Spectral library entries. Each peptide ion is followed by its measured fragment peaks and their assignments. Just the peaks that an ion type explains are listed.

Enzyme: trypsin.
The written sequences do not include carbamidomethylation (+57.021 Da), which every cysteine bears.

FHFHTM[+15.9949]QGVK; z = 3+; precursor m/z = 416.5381
101.0707: 12.0 Q immonium
110.0713: 45.1 H immonium
120.0807: 100.0 F immonium
129.1022: 39.8 y1-H2O
130.0864: 39.6 y1-NH3
147.1127: 35.3 y1
246.1799: 2.6 y2
257.1390: 31.1 a2
285.1339: 70.4 b2
303.2031: 6.2 y3
335.6581: 4.7 b5(2+)
340.1768: 11.8 y6(2+)
367.5148: 9.8 y9(3+)
376.7049: 6.3 y7-CH4SO(2+)
395.2060: 7.9 p-CH4SO(3+)
408.7021: 5.5 y7(2+)
414.2345: 6.6 y4-NH3
422.1955: 2.5 internal HFH
431.2588: 6.4 y4
432.2018: 10.2 b3
450.2407: 4.3 y8-CH4SO(2+)
473.2316: 2.6 y8-H2O(2+)
482.2398: 6.6 y8(2+)
501.7130: 5.4 b8(2+)
514.2974: 7.0 y5-CH4SO
518.7689: 8.6 y9-CH4SO(2+)
541.2648: 2.5 a4
550.7680: 6.2 y9(2+)
569.2593: 2.5 b4
578.2979: 2.7 y5
615.3425: 13.8 y6-CH4SO
679.3432: 9.3 y6
752.3989: 6.7 y7-CH4SO
816.3999: 4.8 y7
Conf.: confident, 99%

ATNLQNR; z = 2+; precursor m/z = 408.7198
74.0599: 19.9 T immonium
86.0965: 35.9 L/I immonium
87.0552: 44.9 N immonium
101.0705: 8.8 Q immonium
145.0972: 100.0 a2
155.0807: 14.7 b2-H2O
173.0917: 55.8 b2
175.1181: 33.9 y1
289.1617: 32.6 y2
417.2203: 64.2 y3
530.3033: 20.1 y4
644.3453: 68.0 y5
745.3935: 10.4 y6
Conf.: confident, 99%

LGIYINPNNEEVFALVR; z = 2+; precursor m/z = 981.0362
171.1125: 30.8 b2
284.2004: 42.9 b3
326.1461: 49.8 internal NPN
334.1748: 73.6 internal GIY
458.3040: 30.9 y4
588.3388: 21.7 y5-NH3
605.3757: 81.0 y5
704.4405: 36.9 y6
815.4826: 20.1 y7-H2O
962.5265: 24.7 y8
1076.5874: 55.8 y9
1270.6631: 24.7 y11-NH3
1287.6713: 100.0 y11
1401.7229: 68.1 y12
Conf.: confident, 99%

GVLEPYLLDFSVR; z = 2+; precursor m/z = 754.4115
129.1022: 27.1 a2
136.0758: 11.3 Y immonium
157.0971: 26.6 b2
175.1189: 11.3 y1
215.1390: 10.0 internal LE-CO
233.1286: 17.9 internal PY-CO
243.1339: 30.2 internal LE
252.1707: 3.0 b3-H2O
261.1230: 17.8 internal PY
270.1810: 37.3 b3
274.1868: 3.7 y2
361.2196: 4.0 y3
371.2305: 5.6 a4
374.2073: 8.2 internal PYL
399.2213: 3.2 b4
425.2479: 1.0 y7(2+)
508.2878: 25.3 y4
602.3167: 3.2 internal PYLLD
623.3137: 16.7 y5
736.3982: 22.5 y6
849.4813: 19.5 y7
1012.5433: 10.9 y8
1092.5742: 1.2 y9-NH3
1109.5984: 100.0 y9
1238.6461: 8.6 y10
1351.7136: 4.3 y11
Conf.: confident, 99%